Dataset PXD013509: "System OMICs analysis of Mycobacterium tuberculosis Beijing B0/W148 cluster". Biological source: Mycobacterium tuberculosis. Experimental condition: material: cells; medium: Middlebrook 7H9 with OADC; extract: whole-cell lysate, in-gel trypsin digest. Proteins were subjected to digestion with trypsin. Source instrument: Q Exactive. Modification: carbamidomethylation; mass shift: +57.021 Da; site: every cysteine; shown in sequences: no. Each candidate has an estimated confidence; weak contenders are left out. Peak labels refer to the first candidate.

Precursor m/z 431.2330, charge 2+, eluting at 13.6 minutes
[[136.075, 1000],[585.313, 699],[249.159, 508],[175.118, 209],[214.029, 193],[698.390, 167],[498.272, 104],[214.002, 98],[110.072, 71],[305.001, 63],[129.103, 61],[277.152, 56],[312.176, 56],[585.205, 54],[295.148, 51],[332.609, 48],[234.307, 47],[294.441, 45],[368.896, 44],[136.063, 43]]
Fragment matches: 136.08 imm Y | 585.31 y5 | 249.16 a2 | 175.12 y1 | 698.39 y6 | 498.27 y4 | 110.07 imm H | 277.15 b2 | 312.18 y2 | 295.15 y2-NH3
Candidates, best first:
1. YLSSVHR	0.99
PTMs: none
Monoisotopic mass: 860.4505 Da
Precursor error: +1.2 ppm
Bonds covered: 5 of 6
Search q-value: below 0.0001
Measured neutral mass: 860.451 Da
Order not shown by the fragments: S4-V5